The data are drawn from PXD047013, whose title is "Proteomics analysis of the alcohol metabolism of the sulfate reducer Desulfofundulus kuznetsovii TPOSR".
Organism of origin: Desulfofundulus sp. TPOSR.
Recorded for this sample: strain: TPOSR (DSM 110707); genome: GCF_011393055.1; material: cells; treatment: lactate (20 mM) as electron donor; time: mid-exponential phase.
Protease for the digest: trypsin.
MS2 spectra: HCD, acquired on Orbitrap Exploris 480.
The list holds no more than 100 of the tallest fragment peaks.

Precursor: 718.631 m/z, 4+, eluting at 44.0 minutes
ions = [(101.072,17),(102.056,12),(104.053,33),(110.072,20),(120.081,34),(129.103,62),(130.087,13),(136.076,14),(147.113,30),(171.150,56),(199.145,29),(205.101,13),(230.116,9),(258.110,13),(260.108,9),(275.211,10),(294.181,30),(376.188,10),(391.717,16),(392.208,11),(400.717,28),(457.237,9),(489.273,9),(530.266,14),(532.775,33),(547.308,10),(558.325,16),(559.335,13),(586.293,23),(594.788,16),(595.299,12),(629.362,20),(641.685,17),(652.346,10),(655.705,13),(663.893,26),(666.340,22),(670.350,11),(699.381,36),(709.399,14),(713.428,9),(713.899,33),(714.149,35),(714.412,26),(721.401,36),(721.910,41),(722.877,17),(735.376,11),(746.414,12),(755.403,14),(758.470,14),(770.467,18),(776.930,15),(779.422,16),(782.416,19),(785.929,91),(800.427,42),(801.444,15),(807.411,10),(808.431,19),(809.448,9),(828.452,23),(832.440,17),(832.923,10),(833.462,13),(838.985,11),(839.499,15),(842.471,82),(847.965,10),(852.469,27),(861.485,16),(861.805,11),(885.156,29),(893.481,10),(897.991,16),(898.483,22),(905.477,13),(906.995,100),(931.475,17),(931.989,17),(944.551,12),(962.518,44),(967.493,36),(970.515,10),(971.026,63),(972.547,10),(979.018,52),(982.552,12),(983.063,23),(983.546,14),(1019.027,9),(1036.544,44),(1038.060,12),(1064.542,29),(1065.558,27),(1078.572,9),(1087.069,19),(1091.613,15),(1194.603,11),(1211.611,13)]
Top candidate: NNKTQITMQELEDSIERVIAGPEKK 99%
Modifications: none | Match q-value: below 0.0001
What each peak is:
m/z 101.072: imm. Q
m/z 102.056: imm. E
m/z 104.053: imm. M
m/z 129.103: y_1-H2O
m/z 130.087: y_1-NH3
m/z 147.113: y_1
m/z 230.116: int(TQ)
m/z 258.110: int(QE)
m/z 260.108: int(MQ)
m/z 275.211: y_2
m/z 391.717: b_7-H2O 2+
m/z 392.208: b_7-NH3 2+
m/z 400.717: b_7 2+
m/z 457.237: b_8-H2O 2+
m/z 530.266: b_9 2+
m/z 558.325: y_5
m/z 586.293: b_5
m/z 594.788: b_10 2+
m/z 629.362: y_6
m/z 663.893: y_12 2+
m/z 699.381: b_6
m/z 721.401: y_13 2+
m/z 776.930: y_14-H2O 2+
m/z 782.416: b_7-H2O
m/z 785.929: y_14 2+
m/z 800.427: b_7
m/z 833.462: y_15-H2O 2+
m/z 842.471: y_15 2+
m/z 897.991: y_16-H2O 2+
m/z 898.483: y_16-NH3 2+
m/z 906.995: y_16 2+
m/z 931.475: b_8
m/z 962.518: y_17-NH3 2+
m/z 971.026: y_17 2+
m/z 1036.544: y_18 2+
m/z 1087.069: y_19 2+
Probably mixed in: VVFDLIKEFPPDAFKDFK (3+), giving b_2 199.145, y_2 294.181, b_8 944.551, y_8 967.493, y_9 1064.542, b_9 1091.613, y_10 1211.611